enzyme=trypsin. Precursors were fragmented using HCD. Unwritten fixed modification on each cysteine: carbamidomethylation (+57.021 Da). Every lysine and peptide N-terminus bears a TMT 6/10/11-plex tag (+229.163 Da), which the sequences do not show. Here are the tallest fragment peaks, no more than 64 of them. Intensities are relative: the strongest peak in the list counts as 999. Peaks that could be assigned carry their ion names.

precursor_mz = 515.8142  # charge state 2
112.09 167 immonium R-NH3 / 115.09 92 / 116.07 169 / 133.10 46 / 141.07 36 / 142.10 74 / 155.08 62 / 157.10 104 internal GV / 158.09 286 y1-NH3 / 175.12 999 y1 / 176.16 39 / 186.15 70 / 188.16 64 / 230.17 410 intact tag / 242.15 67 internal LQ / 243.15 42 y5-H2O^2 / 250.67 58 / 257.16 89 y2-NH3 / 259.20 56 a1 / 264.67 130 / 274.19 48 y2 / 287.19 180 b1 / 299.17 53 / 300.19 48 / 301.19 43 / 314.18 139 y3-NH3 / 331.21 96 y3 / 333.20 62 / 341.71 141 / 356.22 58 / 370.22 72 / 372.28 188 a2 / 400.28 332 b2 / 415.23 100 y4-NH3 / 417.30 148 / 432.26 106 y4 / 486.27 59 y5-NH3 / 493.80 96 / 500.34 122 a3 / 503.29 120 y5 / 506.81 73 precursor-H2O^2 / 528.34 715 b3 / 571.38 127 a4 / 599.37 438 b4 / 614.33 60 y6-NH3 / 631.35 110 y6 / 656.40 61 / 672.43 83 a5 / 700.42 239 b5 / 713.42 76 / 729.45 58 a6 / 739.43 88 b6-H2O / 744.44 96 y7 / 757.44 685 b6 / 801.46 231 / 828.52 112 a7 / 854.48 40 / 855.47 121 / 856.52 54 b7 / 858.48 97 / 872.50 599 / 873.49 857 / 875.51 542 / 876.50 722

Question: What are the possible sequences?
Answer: GLQATGVR, 0.99

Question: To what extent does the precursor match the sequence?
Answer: Calculated m/z: 515.8140; error: +0.5 ppm.